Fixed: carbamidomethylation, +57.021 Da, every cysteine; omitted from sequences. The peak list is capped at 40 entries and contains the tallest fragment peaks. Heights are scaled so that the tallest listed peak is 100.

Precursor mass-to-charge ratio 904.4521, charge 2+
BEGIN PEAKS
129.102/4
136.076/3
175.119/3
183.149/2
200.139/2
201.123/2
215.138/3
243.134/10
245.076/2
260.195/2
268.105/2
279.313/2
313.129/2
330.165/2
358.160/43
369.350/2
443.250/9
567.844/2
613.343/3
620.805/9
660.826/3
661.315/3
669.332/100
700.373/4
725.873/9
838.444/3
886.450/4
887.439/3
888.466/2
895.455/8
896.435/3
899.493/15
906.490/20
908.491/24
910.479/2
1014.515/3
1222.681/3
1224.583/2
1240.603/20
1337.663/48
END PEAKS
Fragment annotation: 175.119 y1+, 201.123 int. TV, 215.138 a2+, 243.134 b2+, 245.076 int. ED, 330.165 a3+, 358.160 b3+, 613.343 y5+, 620.805 y10++, 660.826 y11-NH3++, 669.332 y11++, 700.373 y6+, 725.873 y12++, 886.450 y7+, 895.455 precursor-H2O++, 1014.515 y8+, 1240.603 y10+, 1337.663 y11+
Best hit: LEDLPPEQWSHTTVR, firm
Modifications: none | Chemical formula: C80H122N22O26 | Precursor mass error: -0.2 ppm | Cleavages seen: 9 of 14 | Protein: DNA-binding protein SATB1 (SATB1, Q01826) | Protein positions: 176-190 | Precursor neutral mass: 1806.890 Da | Residues whose order the peaks leave open: L1-E2, P6-E7, H11-V14

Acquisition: Origin (species): Homo sapiens. Experimental condition: material: peripheral blood mononuclear cell nuclear extract; treatment: none (nuclear proteome); extract: nuclear extract, FASP digest; method: label-free, SAX fractionation; fraction: SAX pH 6. The digest was prepared with trypsin. MS2 fragmentation method: HCD.